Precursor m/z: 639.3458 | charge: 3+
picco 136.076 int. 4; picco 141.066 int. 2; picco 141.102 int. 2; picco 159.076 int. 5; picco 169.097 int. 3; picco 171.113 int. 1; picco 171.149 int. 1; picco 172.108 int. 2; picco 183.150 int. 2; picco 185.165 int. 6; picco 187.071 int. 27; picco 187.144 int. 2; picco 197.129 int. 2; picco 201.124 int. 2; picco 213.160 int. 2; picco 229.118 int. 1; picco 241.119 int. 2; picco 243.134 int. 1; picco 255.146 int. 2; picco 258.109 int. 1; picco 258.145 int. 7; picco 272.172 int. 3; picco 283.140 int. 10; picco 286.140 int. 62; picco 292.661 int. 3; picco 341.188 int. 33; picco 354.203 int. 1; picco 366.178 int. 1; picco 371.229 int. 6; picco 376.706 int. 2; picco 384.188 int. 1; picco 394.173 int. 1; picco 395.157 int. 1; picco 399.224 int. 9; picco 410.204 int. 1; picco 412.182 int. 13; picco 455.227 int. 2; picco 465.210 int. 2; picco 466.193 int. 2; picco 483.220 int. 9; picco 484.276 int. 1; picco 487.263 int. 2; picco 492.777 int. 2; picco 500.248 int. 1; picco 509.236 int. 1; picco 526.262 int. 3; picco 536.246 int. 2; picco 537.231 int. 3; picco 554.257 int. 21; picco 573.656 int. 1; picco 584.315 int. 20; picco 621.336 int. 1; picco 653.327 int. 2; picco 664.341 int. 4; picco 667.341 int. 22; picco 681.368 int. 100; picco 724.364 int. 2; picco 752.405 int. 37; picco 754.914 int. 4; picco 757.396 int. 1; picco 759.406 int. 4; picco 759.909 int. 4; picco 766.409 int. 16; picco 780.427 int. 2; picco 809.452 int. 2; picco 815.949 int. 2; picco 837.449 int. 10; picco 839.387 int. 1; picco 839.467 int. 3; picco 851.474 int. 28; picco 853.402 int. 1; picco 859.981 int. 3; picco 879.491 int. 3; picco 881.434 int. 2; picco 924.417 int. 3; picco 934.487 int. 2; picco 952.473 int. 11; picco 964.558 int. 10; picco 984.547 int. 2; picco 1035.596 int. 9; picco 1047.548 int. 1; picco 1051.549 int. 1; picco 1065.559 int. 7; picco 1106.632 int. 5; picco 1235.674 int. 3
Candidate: GEVIPGQEAAIVAPPSQPR, near certain, 99%
PTMs: none | Mass error: -0.4 ppm | Explained intensity: 62% | Backbone bonds with an ion: 12 of 18 | Protein match: Small ribosomal subunit protein uS3 (rpsC, P73314)
Fragment assignments:
  272.17 y2
  487.26 y4
  584.32 y5
  292.66 y5²⁺
  341.19 y6²⁺
  752.41 y7
  376.71 y7²⁺
  851.47 y8
  964.56 y9
  1035.60 y10
  1106.63 y11
  759.41 y15²⁺
  815.95 y16²⁺
  187.07 b2
  286.14 b3
  399.22 b4
  881.43 b9
  952.47 b10
  1065.56 b11
  1235.67 b13
  255.15 y2-NH3
  1047.55 b11-H2O
  159.08 a2
  258.15 a3
  371.23 a4
  141.10 int AP-CO
  169.10 int AP
  171.11 int VA
  185.17 int VI-CO
  201.12 int EV-CO
  213.16 int VI
  229.12 int EV
  258.11 int QE
  283.14 int PGQ
  410.20 int PPSQ
  412.18 int PGQE
  483.22 int PGQEA
  554.26 int PGQEAA
  759.91 y15²⁺ M+1

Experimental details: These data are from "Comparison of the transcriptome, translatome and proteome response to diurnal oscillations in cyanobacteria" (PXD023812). Sample species: Synechocystis sp. PCC 6803 substr. GT-I. Sample details: strain: PCC 6803 substrain GT-I; material: cells; medium: BG-11; setting: turbidostat photobioreactor, artificial day-night light regime, 7% CO2. Digestion: trypsin. Acquired on Q Exactive HF with HCD.